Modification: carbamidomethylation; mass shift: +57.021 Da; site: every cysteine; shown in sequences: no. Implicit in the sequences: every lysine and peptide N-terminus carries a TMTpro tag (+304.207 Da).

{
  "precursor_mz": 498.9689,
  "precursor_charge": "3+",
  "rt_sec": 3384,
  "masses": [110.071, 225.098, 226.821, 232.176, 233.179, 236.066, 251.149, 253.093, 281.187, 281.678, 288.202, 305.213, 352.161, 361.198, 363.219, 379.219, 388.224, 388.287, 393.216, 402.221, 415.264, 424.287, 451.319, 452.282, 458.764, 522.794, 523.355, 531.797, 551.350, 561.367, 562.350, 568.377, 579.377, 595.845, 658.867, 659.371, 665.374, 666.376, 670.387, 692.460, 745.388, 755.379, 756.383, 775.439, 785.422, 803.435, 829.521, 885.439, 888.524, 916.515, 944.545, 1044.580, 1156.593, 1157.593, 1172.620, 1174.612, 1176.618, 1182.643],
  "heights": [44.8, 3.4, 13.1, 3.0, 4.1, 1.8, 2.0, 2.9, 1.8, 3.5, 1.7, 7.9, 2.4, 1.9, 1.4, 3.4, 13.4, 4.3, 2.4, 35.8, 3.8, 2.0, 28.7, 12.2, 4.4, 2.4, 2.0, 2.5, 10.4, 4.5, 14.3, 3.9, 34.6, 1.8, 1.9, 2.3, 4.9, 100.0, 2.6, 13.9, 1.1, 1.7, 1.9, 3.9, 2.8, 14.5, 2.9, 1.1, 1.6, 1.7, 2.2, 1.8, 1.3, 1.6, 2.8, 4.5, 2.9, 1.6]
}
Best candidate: FVDHLQK, 0.99
Modified residues: only the fixed ones
Theoretical neutral mass: 1493.8851 Da
Share of listed intensity explained: 80%
Cleavages seen: 6 of 6
Peak assignments: y1 (451.319), y2 (579.377), y3 (692.460), y4 (829.521), y4(2+) (415.264), y5 (944.545), b1 (452.282), b2 (551.350), b3 (666.376), b4 (803.435), b4(2+) (402.221), b5 (916.515), b5(2+) (458.764), b6 (1044.580), b6(2+) (522.794), y2-18 (561.367), y2-17 (562.350), y2-17(2+) (281.678), b4-18 (785.422), b4-18(2+) (393.216), a1 (424.287), a2 (523.355), a4 (775.439), a5 (888.524), int DH-28 (225.098), int HL (251.149), int DH (253.093), int VDH (352.161), imm(H) (110.071), cleaved tag (305.213)

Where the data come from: Protease for the digest: trypsin. The data come from Orbitrap Fusion Lumos.